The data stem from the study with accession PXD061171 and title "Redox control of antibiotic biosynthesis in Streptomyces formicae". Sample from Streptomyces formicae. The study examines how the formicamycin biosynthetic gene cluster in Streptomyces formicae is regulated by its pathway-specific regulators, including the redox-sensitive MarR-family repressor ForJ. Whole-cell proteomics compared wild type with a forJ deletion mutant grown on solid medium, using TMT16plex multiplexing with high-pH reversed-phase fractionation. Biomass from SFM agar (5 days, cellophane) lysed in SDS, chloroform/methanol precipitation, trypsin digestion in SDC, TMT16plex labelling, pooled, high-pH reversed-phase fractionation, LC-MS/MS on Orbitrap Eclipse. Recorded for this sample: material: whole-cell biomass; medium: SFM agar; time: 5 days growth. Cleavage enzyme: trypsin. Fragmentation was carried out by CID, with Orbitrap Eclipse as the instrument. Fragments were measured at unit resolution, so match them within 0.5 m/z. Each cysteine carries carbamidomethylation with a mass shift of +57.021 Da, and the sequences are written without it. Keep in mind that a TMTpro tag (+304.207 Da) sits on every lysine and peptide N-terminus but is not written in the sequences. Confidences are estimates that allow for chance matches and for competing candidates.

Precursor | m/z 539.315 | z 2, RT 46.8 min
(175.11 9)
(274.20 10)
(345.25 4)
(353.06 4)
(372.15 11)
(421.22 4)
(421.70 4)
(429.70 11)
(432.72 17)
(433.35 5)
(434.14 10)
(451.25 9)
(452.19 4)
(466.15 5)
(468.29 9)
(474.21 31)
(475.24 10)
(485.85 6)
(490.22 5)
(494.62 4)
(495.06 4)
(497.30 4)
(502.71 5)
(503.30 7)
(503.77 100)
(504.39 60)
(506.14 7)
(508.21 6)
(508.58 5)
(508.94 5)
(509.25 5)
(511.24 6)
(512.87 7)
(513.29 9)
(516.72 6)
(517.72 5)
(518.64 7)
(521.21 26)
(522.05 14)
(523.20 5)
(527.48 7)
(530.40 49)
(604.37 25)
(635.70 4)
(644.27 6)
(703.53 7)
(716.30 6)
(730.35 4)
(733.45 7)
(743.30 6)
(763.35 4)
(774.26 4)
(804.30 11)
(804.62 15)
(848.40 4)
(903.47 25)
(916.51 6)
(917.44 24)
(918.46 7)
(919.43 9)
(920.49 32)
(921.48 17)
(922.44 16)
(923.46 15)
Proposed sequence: IADEAVR
Assignment confidence: 0.55
Other candidates: EIGAEVR, 0.15; AVEEVAR, 0.10; ELADAVR, 0.05; other, 0.15
More than one peptide fits the precursor and some of the fragments.
Precursor neutral mass: 1076.615 Da
Fragment annotation under the best match: y1 at 175.11; y2 at 274.20; y3 at 345.25; y4 at 474.21; y4 iso1 at 475.24; p-H2O^2+ at 530.40; b3 at 604.37; b4 at 733.45; b5 at 804.30; b6 at 903.47